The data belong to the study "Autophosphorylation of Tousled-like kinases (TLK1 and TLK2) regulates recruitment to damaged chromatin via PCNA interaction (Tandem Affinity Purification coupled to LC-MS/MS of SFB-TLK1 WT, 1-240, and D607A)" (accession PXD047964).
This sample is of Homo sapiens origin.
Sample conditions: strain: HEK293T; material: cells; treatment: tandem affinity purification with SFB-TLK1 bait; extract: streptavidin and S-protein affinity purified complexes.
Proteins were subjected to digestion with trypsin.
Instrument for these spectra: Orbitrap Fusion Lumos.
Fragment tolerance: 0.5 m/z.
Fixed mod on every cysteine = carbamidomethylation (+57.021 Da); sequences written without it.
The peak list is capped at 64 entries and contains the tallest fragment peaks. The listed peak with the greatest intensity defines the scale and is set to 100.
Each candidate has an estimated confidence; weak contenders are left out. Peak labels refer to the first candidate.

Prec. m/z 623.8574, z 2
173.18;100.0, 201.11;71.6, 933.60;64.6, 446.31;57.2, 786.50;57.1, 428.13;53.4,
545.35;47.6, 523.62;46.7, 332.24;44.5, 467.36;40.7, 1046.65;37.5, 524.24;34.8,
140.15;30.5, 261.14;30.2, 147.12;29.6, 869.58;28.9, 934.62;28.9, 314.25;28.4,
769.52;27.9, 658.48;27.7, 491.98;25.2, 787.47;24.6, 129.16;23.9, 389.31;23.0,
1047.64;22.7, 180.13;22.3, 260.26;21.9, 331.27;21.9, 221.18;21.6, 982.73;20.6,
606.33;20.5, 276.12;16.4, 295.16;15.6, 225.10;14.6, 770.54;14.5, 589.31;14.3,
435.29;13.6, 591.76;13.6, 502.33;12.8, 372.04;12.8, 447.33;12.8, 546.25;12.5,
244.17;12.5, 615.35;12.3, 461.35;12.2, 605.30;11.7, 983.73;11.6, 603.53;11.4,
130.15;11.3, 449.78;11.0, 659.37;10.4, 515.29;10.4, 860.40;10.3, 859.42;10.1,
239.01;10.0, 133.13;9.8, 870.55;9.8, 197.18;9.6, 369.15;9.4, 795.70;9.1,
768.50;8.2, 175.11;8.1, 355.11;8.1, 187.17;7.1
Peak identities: 147.12 -> y1; 260.26 -> y2; 331.27 -> y3; 446.31 -> y4; 545.35 -> y5; 658.48 -> y6; 786.50 -> y7; 933.60 -> y8; 467.36 -> y8^2; 1046.65 -> y9; 524.24 -> y9^2; 201.11 -> b2; 314.25 -> b3; 461.35 -> b4; 589.31 -> b5; 129.16 -> y1-H2O; 769.52 -> y7-NH3; 173.18 -> a2; 447.33 -> y4+i; 546.25 -> y5+i; 659.37 -> y6+i; 770.54 -> y7-NH3+i; 787.47 -> y7+i; 934.62 -> y8+i; 1047.64 -> y9+i
Candidates: {"SIIM[Oxidation]QIVN[Deamidated]ALK": "80%"}